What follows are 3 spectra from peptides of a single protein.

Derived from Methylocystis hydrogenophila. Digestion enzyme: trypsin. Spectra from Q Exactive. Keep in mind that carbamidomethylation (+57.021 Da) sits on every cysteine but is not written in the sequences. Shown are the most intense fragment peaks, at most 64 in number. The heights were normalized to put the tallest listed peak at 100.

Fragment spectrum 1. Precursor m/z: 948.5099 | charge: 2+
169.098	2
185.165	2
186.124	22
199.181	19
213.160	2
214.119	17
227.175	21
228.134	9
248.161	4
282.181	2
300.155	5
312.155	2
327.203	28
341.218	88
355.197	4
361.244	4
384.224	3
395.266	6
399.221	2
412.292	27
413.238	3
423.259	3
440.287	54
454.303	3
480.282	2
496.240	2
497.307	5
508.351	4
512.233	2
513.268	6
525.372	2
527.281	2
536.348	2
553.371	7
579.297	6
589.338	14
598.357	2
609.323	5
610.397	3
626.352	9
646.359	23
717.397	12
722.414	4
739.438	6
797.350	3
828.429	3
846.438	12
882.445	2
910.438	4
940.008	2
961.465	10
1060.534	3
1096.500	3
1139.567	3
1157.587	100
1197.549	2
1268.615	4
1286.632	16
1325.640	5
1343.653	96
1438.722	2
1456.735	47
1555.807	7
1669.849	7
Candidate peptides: {"IINVIGEPVDEAGPMLTK": 0.99}
Annotation: 248.161 (y2), 361.244 (y3), 589.338 (y5), 646.359 (y6), 717.397 (y7), 846.438 (y8), 961.465 (y9), 1060.534 (y10), 1157.587 (y11), 579.297 (y11^2), 1286.632 (y12), 1343.653 (y13), 1456.735 (y14), 1555.807 (y15), 1669.849 (y16), 227.175 (b2), 341.218 (b3), 440.287 (b4), 553.371 (b5), 610.397 (b6), 739.438 (b7), 828.429 (y8-18), 1139.567 (y11-18), 1268.615 (y12-18), 1325.640 (y13-18), 1438.722 (y14-18), 423.259 (b4-17), 536.348 (b5-17), 722.414 (b7-17), 199.181 (a2), 412.292 (a4), 525.372 (a5), 185.165 (internal VI-28), 186.124 (internal NV-28), 213.160 (internal VI), 214.119 (internal NV), 228.134 (internal IN), 300.155 (internal IGE), 312.155 (internal PVD), 327.203 (internal INV), 384.224 (internal NVIG), 399.221 (internal VIGE), 512.233 (internal PVDEA)

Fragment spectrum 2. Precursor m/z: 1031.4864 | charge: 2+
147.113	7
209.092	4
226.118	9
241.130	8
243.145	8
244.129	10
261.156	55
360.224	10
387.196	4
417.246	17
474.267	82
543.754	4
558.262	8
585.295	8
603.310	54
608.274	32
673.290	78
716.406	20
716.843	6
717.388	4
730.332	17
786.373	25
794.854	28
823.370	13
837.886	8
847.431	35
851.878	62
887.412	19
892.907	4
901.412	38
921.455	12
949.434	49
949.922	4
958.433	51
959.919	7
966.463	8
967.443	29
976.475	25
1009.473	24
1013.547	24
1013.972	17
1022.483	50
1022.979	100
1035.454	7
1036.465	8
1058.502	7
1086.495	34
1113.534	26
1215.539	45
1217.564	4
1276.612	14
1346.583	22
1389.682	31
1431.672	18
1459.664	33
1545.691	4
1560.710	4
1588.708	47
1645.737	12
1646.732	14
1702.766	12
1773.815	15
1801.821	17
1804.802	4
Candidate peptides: {"TREGNDLYHEMIEGGVNK": 0.99}
Annotation: 147.113 (y1), 261.156 (y2), 360.224 (y3), 417.246 (y4), 474.267 (y5), 603.310 (y6), 847.431 (y8), 976.475 (y9), 1113.534 (y10), 1389.682 (y12), 1804.802 (y16), 387.196 (b3), 558.262 (b5), 673.290 (b6), 786.373 (b7), 949.434 (b8), 1086.495 (b9), 543.754 (b9^2), 1215.539 (b10), 608.274 (b10^2), 1346.583 (b11), 1459.664 (b12), 730.332 (b12^2), 1588.708 (b13), 794.854 (b13^2), 1645.737 (b14), 823.370 (b14^2), 851.878 (b15^2), 1801.821 (b16), 901.412 (b16^2), 958.433 (b17^2), 243.145 (y2-18), 244.129 (y2-17), 585.295 (y6-18), 241.130 (b2-17), 892.907 (b16-17^2), 949.922 (b17-17^2), 1058.502 (a9), 1431.672 (a12), 1560.710 (a13), 1773.815 (a16), 1022.483 (prec-18^2), 1022.979 (prec-17^2), 1646.732 (b14 isotope)

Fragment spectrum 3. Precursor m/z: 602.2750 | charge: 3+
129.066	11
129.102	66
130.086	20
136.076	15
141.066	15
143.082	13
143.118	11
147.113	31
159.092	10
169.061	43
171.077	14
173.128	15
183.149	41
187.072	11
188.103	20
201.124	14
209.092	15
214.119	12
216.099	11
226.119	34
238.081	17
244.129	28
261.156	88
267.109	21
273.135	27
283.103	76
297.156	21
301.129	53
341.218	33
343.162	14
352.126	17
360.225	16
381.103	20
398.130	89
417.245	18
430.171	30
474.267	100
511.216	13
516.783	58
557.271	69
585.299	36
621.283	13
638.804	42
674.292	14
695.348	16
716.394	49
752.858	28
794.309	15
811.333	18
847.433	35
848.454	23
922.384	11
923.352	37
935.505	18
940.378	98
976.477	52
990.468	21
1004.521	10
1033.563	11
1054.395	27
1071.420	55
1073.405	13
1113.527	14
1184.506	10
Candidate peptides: {"EGNDLYHEMIEGGVNK": 0.99}
Annotation: 147.113 (y1), 261.156 (y2), 360.225 (y3), 417.245 (y4), 474.267 (y5), 716.394 (y7), 847.433 (y8), 976.477 (y9), 1113.527 (y10), 557.271 (y10^2), 638.804 (y11^2), 695.348 (y12^2), 752.858 (y13^2), 187.072 (b2), 129.102 (y1-18), 130.086 (y1-17), 244.129 (y2-17), 585.299 (y6-18), 169.061 (b2-18), 283.103 (b3-18), 398.130 (b4-18), 511.216 (b5-18), 811.333 (b7-18), 940.378 (b8-18), 1071.420 (b9-18), 1184.506 (b10-18), 214.119 (internal VN), 267.109 (internal HE), 273.135 (internal YH-28), 301.129 (internal YH), 343.162 (internal NDL), 430.171 (internal YHE), 136.076 (imm. Y)

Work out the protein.
ATP synthase subunit beta (atpD, A0A3G8M5E6, Methylocystis rosea).

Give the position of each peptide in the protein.
IINVIGEPVDEAGPMLTK (91-108), TREGNDLYHEMIEGGVNK (187-204), EGNDLYHEMIEGGVNK (189-204).

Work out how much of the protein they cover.
8% (36 of 475 residues).